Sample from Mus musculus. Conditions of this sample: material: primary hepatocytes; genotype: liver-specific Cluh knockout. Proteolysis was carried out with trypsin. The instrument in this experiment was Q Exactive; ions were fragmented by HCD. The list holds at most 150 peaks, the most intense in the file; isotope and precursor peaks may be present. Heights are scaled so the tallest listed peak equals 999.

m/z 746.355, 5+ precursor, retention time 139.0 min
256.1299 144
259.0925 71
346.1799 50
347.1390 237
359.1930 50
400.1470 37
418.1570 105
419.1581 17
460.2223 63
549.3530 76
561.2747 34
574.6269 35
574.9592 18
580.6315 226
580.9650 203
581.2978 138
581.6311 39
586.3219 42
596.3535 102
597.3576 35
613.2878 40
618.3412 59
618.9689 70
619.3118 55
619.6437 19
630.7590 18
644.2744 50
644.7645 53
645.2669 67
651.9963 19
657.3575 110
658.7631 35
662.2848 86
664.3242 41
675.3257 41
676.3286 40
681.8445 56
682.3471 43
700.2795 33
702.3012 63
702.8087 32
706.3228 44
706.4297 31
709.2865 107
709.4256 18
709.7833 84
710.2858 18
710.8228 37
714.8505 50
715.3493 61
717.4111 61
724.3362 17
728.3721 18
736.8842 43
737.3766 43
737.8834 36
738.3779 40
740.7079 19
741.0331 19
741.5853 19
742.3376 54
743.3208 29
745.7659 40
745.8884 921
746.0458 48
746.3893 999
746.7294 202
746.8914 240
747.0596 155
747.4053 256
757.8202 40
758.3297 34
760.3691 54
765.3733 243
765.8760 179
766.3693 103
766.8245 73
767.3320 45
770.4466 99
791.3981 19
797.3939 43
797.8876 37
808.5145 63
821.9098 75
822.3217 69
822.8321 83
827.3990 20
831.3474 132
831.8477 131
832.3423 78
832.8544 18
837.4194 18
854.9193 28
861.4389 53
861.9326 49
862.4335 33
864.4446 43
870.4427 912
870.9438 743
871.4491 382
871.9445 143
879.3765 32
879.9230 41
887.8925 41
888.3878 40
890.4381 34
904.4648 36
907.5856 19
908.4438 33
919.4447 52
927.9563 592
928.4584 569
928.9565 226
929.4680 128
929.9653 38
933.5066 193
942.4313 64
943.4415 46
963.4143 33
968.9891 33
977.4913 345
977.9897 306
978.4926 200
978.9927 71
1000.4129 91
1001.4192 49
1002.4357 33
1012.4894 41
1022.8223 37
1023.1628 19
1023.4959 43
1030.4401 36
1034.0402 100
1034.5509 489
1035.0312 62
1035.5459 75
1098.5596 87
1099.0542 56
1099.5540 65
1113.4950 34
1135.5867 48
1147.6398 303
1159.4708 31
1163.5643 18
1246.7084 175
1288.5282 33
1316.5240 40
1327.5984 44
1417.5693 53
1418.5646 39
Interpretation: MLTGSGDPKEEEEEELVDPLTTVREHC(cam)EQLEK
Certainty: 0.90
Close rivals: none
Mods: carbamidomethylation on C27 | Theoretical neutral mass: 3726.7241 Da | Intensity explained: 48% | Bond coverage: 12 of 31 | Organism: Mus musculus | Residues whose order the peaks leave open: M1-T3, G4-D7, P8-E13, V23-K32
Peaks accounted for:
* 259.09 = internal EE
* 346.18 = b3+
* 359.19 = internal LTGS
* 580.63 = y14+++
* 580.97 = y14+++ M+1
* 581.30 = y14+++ M+2
* 581.63 = y14+++ M+3
* 613.29 = internal PKEEE
* 618.97 = y15+++
* 644.27 = b7-H2O+
* 652.00 = y16+++
* 662.28 = b7+
* 664.32 = y10++
* 702.30 = b13++
* 702.81 = b13++ M+1
* 714.85 = y11++
* 715.35 = y11++ M+1
* 757.82 = b14-H2O++
* 765.37 = y12++
* 765.88 = y12++ M+1
* 766.82 = b14++
* 767.33 = b14++ M+1
* 821.91 = y13++
* 822.83 = b15-NH3++
* 831.35 = b15++
* 831.85 = b15++ M+1
* 832.34 = b15++ M+2
* 861.44 = y14-H2O++
* 870.44 = y14++
* 870.94 = y14++ M+1
* 871.45 = y14++ M+2
* 871.94 = y14++ M+3
* 879.38 = b16-NH3++
* 887.89 = b16++
* 888.39 = b16++ M+1
* 919.44 = y15-NH3++
* 927.96 = y15++
* 928.46 = y15++ M+1
* 928.96 = y15++ M+2
* 968.99 = y16-NH3++
* 977.49 = y16++
* 977.99 = y16++ M+1
* 978.49 = y16++ M+2
* 978.99 = y16++ M+3
* 1022.82 = y25+++
* 1023.16 = y25+++ M+1
* 1023.50 = y25+++ M+2
* 1034.04 = y17++
* 1098.56 = y18++
* 1099.05 = y18++ M+1
* 1099.55 = y18++ M+2